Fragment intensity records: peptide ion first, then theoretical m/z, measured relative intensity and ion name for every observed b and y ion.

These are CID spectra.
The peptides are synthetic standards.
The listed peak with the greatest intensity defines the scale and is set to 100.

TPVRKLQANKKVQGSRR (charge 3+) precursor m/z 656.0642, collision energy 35
(238.140,1) "y4^2",
(298.176,3) "b3",
(302.170,1) "y5^2",
(331.220,1) "y2",
(348.232,1) "b6^2",
(351.704,2) "y6^2",
(412.261,2) "b7^2",
(415.751,6) "y7^2",
(418.252,1) "y3",
(447.780,3) "b8^2",
(454.277,4) "b4",
(475.274,6) "y4",
(479.799,4) "y8^2",
(504.801,2) "b9^2",
(536.820,3) "y9^2",
(568.849,11) "b10^2",
(572.339,3) "y10^2",
(582.372,3) "b5",
(603.332,7) "y5",
(632.896,13) "b11^2",
(636.368,71) "y11^2",
(682.430,8) "b12^2",
(692.910,5) "y12^2",
(695.456,2) "b6",
(702.401,7) "y6",
(746.460,9) "b13^2",
(756.958,24) "y13^2",
(774.970,4) "b14^2",
(818.486,3) "b15^2",
(823.515,5) "b7",
(830.495,4) "y7",
(835.008,17) "y14^2",
(884.542,12) "y15^2",
(894.552,3) "b8",
(896.537,100) "b16^2",
(1008.595,3) "b9",
(1136.690,6) "b10",
(1264.785,1) "b11"

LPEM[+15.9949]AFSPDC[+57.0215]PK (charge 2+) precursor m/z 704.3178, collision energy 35
(211.144,1) "b2",
(244.166,9) "y2",
(340.187,7) "b3",
(352.158,1) "y6^2",
(404.196,33) "y3",
(425.692,1) "y7^2",
(461.210,1) "y8^2",
(487.222,6) "b4",
(519.223,7) "y4",
(534.728,1) "y9^2",
(558.259,10) "b5",
(599.249,2) "y10^2",
(616.276,72) "y5",
(647.776,100) "y11^2",
(792.360,10) "b7",
(850.376,44) "y7",
(921.413,33) "y8",
(1004.439,33) "b9",
(1068.449,21) "y9",
(1164.470,11) "b10",
(1197.491,13) "y10",
(1261.523,1) "b11",
(1294.544,1) "y11"

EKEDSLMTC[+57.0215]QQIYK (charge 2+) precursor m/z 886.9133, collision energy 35
(258.145,1) "b2",
(310.176,23) "y2",
(387.187,9) "b3",
(417.189,2) "b7^2",
(423.260,11) "y3",
(502.214,15) "b4",
(536.252,3) "y8^2",
(551.319,12) "y4",
(589.246,3) "b5",
(636.310,1) "y10^2",
(675.787,2) "b11^2",
(679.377,13) "y5",
(702.330,11) "b6",
(732.329,3) "b12^2",
(758.345,7) "y12^2",
(813.861,5) "b13^2",
(822.392,22) "y13^2",
(833.371,22) "b7",
(839.408,47) "y6",
(934.419,10) "b8",
(940.456,100) "y7",
(1071.496,97) "y8",
(1094.449,5) "b9",
(1184.580,27) "y9",
(1222.508,6) "b10",
(1271.612,43) "y10",
(1350.566,7) "b11",
(1386.639,22) "y11",
(1463.651,17) "b12",
(1515.682,21) "y12",
(1626.714,8) "b13"

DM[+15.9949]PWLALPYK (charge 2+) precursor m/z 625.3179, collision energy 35
(263.070,20) "b2",
(296.179,1) "y5^2",
(310.176,1) "y2",
(360.122,1) "b3",
(407.229,28) "y3",
(494.287,52) "y8^2",
(520.313,21) "y4",
(546.202,6) "b4",
(567.804,2) "y9^2",
(591.350,16) "y5",
(659.286,9) "b5",
(704.434,11) "y6",
(730.323,14) "b6",
(843.407,19) "b7",
(890.513,3) "y7",
(940.460,1) "b8",
(987.566,100) "y8",
(1103.523,1) "b9"

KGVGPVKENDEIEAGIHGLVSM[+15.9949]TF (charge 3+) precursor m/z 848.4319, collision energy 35
(267.134,2) "y2",
(285.192,1) "b3",
(342.214,1) "b4",
(398.240,1) "b8^2",
(414.169,1) "y3",
(439.266,1) "b5",
(454.221,1) "y8^2",
(501.201,4) "y4",
(512.775,2) "b10^2",
(538.335,1) "b6",
(539.273,1) "y10^2",
(577.296,2) "b11^2",
(600.270,2) "y5",
(633.838,5) "b12^2",
(639.313,1) "y12^2",
(666.430,1) "b7",
(698.359,5) "b13^2",
(713.354,1) "y6",
(733.878,8) "b14^2",
(760.377,5) "y14^2",
(762.389,3) "b15^2",
(770.375,2) "y7",
(795.472,2) "b8",
(817.890,1) "y15^2",
(818.931,8) "b16^2",
(874.912,1) "y16^2",
(887.460,10) "b17^2",
(907.434,3) "y8",
(909.515,1) "b9",
(915.971,1) "b18^2",
(939.433,1) "y17^2",
(972.513,26) "b19^2",
(1003.480,1) "y18^2",
(1020.518,1) "y9",
(1022.047,100) "b20^2",
(1024.542,2) "b10",
(1053.015,1) "y19^2",
(1065.563,13) "b21^2",
(1077.540,4) "y10",
(1101.541,1) "y20^2",
(1130.052,5) "y21^2",
(1139.081,21) "b22^2",
(1148.577,2) "y11",
(1153.585,1) "b11",
(1179.586,1) "y22^2",
(1189.605,3) "b23^2",
(1208.097,2) "y23^2",
(1266.669,1) "b12",
(1277.620,2) "y12",
(1390.703,1) "y13",
(1395.711,1) "b13",
(1466.749,1) "b14",
(1519.746,1) "y14",
(1523.770,1) "b15",
(1634.773,1) "y15",
(1636.854,1) "b16",
(1773.913,1) "b17"

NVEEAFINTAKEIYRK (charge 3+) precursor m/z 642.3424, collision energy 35
(214.119,5) "b2",
(290.184,1) "y4^2",
(303.214,1) "y2",
(343.161,2) "b3",
(418.753,1) "y6^2",
(454.272,1) "y7^2",
(466.277,1) "y3",
(472.204,2) "b4",
(504.795,1) "y8^2",
(543.241,2) "b5",
(561.817,3) "y9^2",
(579.361,2) "y4",
(609.312,1) "b11^2",
(618.359,4) "y10^2",
(690.309,1) "b6",
(691.893,8) "y11^2",
(708.404,1) "y5",
(727.412,9) "y12^2",
(730.375,1) "b13^2",
(791.933,39) "y13^2",
(803.393,1) "b7",
(836.499,1) "y6",
(856.454,100) "y14^2",
(889.957,1) "b15^2",
(905.989,2) "y15^2",
(917.436,1) "b8",
(1008.584,1) "y8",
(1018.484,1) "b9",
(1089.521,1) "b10",
(1122.627,1) "y9",
(1217.616,1) "b11",
(1235.711,1) "y10",
(1346.659,1) "b12"

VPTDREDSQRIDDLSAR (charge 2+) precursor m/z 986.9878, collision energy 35
(298.176,1) "b3",
(333.188,2) "y3",
(413.203,1) "b4",
(446.272,59) "y4",
(561.299,100) "y5",
(569.304,3) "b5",
(592.786,1) "b10^2",
(638.318,1) "y11^2",
(649.328,1) "b11^2",
(676.326,4) "y6",
(698.347,18) "b6",
(702.839,5) "y12^2",
(706.842,6) "b12^2",
(764.355,13) "b13^2",
(780.890,72) "y13^2",
(789.410,3) "y7",
(813.374,62) "b7",
(820.897,2) "b14^2",
(838.403,3) "y14^2",
(864.413,2) "b15^2",
(888.927,7) "y15^2",
(899.932,63) "b16^2",
(900.406,63) "b8",
(937.454,1) "y16^2",
(945.511,5) "y8",
(1028.464,1) "b9",
(1073.570,1) "y9",
(1160.602,41) "y10",
(1184.565,1) "b10",
(1275.629,11) "y11",
(1297.650,3) "b11",
(1404.671,1) "y12",
(1412.676,54) "b12",
(1527.703,22) "b13",
(1640.787,1) "b14",
(1798.857,1) "b16"

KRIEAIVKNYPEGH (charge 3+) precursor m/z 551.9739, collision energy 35
(156.077,5) "y1",
(213.098,29) "y2",
(220.100,2) "y4^2",
(264.169,1) "b4^2",
(285.203,5) "b2",
(299.687,3) "b5^2",
(301.632,2) "y5^2",
(342.141,20) "y3",
(356.229,13) "b6^2",
(358.654,3) "y6^2",
(398.287,5) "b3",
(405.763,10) "b7^2",
(422.701,17) "y7^2",
(439.194,76) "y4",
(469.811,45) "b8^2",
(472.235,25) "y8^2",
(526.832,26) "b9^2",
(527.330,38) "b4",
(528.777,17) "y9^2",
(564.296,11) "y10^2",
(598.367,12) "b5",
(602.257,37) "y5",
(608.364,59) "b10^2",
(628.817,5) "y11^2",
(656.890,7) "b11^2",
(685.359,10) "y12^2",
(711.451,48) "b6",
(716.300,82) "y6",
(721.412,82) "b12^2",
(749.922,100) "b13^2",
(763.410,10) "y13^2",
(810.520,90) "b7",
(844.395,26) "y7",
(938.615,13) "b8",
(943.463,7) "y8",
(1052.657,1) "b9",
(1056.547,1) "y9",
(1215.721,2) "b10",
(1256.627,1) "y11",
(1369.711,1) "y12"

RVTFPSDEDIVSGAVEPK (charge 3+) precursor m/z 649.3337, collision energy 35
(187.108,1) "y3^2",
(244.166,14) "y2",
(256.177,1) "b2",
(272.160,1) "y5^2",
(301.176,1) "b5^2",
(344.187,1) "y7^2",
(344.692,1) "b6^2",
(357.224,2) "b3",
(373.208,20) "y3",
(393.721,5) "y8^2",
(402.206,1) "b7^2",
(450.263,2) "y9^2",
(466.727,1) "b8^2",
(472.277,9) "y4",
(504.293,7) "b4",
(507.777,1) "y10^2",
(524.241,9) "b9^2",
(543.314,9) "y5",
(572.298,9) "y11^2",
(580.783,37) "b10^2",
(600.335,45) "y6",
(601.346,15) "b5",
(629.812,2) "y12^2",
(630.317,66) "b11^2",
(673.833,43) "b12^2",
(687.367,53) "y7",
(688.378,20) "b6",
(702.344,6) "b13^2",
(721.854,3) "y14^2",
(737.862,29) "b14^2",
(786.436,41) "y8",
(787.396,100) "b15^2",
(803.405,4) "b7",
(845.912,1) "y16^2",
(851.918,79) "b16^2",
(895.446,1) "y17^2",
(899.520,2) "y9",
(900.444,4) "b17^2",
(932.447,2) "b8",
(1014.547,2) "y10",
(1047.474,14) "b9",
(1143.589,1) "y11",
(1160.558,7) "b10",
(1258.616,1) "y12",
(1259.627,1) "b11",
(1346.659,1) "b12",
(1474.717,1) "b14"

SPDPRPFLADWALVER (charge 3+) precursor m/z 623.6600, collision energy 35
(175.119,1) "y1",
(185.092,2) "b2",
(202.119,1) "y3^2",
(258.661,4) "y4^2",
(277.140,2) "b5^2",
(294.179,2) "y5^2",
(300.119,16) "b3",
(304.162,11) "y2",
(325.666,1) "b6^2",
(387.219,10) "y6^2",
(397.172,3) "b4",
(399.201,3) "b7^2",
(403.230,37) "y3",
(444.732,6) "y7^2",
(455.743,9) "b8^2",
(480.251,5) "y8^2",
(491.261,18) "b9^2",
(516.314,76) "y4",
(536.793,6) "y9^2",
(548.775,53) "b10^2",
(553.273,9) "b5",
(587.351,69) "y5",
(610.327,13) "y10^2",
(641.814,42) "b11^2",
(650.326,4) "b6",
(658.854,6) "y11^2",
(677.333,68) "b12^2",
(733.875,38) "b13^2",
(773.430,27) "y6",
(783.409,19) "b14^2",
(785.430,100) "y13^2",
(797.394,24) "b7",
(842.944,14) "y14^2",
(847.930,7) "b15^2",
(888.457,20) "y7",
(891.470,5) "y15^2",
(910.478,10) "b8",
(959.495,8) "y8",
(981.515,10) "b9",
(1072.579,2) "y9",
(1096.542,11) "b10",
(1219.647,1) "y10",
(1282.621,1) "b11",
(1316.700,1) "y11",
(1353.659,1) "b12",
(1466.743,1) "b13"

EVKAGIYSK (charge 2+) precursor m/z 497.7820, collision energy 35
(147.113,3) "y1",
(229.118,3) "b2",
(234.145,11) "y2",
(243.140,1) "b5^2",
(284.160,1) "y5^2",
(319.679,1) "y6^2",
(357.213,2) "b3",
(383.727,35) "y7^2",
(397.208,18) "y3",
(424.729,2) "b8^2",
(428.250,4) "b4",
(433.261,100) "y8^2",
(510.292,3) "y4",
(567.314,34) "y5",
(598.356,1) "b6",
(638.351,54) "y6",
(761.419,2) "b7",
(766.446,21) "y7",
(848.451,8) "b8",
(865.514,3) "y8"